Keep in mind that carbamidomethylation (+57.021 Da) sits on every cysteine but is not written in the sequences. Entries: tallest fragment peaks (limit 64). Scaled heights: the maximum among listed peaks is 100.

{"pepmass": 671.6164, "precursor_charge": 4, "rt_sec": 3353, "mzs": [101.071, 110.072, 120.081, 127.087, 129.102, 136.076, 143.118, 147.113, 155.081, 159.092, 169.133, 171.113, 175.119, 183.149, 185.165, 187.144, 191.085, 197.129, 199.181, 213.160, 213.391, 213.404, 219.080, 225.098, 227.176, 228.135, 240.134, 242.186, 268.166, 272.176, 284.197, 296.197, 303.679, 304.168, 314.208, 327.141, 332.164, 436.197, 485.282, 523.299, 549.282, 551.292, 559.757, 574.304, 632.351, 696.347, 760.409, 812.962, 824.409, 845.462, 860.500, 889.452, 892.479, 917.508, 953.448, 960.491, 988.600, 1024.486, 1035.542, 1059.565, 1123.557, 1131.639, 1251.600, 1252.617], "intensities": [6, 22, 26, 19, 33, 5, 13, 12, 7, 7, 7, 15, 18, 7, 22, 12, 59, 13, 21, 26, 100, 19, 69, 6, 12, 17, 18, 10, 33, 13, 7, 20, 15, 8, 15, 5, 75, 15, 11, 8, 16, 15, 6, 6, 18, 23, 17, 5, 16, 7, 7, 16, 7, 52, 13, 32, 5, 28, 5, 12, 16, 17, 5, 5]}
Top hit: M[+15.9949]ALIGLGVSHPVLKQVAEQFLNM[+15.9949]R
Reliability: 90%
Modifications: oxidation on M1 and oxidation on M23
Calculated monoisotopic mass: 2682.4349 Da
Mass error: +0.6 ppm
Cleavages seen: 10 of 23
Taxon: Homo sapiens
Precursor neutral mass: 2682.436 Da
Peaks accounted for: 175.119 y(1); 436.197 y(3); 549.282 y(4); 696.347 y(5); 824.409 y(6); 953.448 y(7); 1024.486 y(8); 1123.557 y(9); 219.080 b(2); 332.164 b(3); 485.282 y(4)-CH4SO; 632.351 y(5)-CH4SO; 760.409 y(6)-CH4SO; 889.452 y(7)-CH4SO; 960.491 y(8)-CH4SO; 155.081 b(2)-CH4SO; 268.166 b(3)-CH4SO; 1059.565 b(20)-NH3^2; 191.085 a(2); 304.168 a(3); 228.135 internal GLG; 284.197 internal LIG; 101.071 immonium Q; 110.072 immonium H; 120.081 immonium F

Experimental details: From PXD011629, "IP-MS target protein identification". The sample: material: SDS-PAGE gel band of immunoprecipitate; treatment: immunoprecipitation with monoclonal antibody; extract: antibody pull-down, in-gel digest. The protease used was trypsin. The fragments were produced by HCD.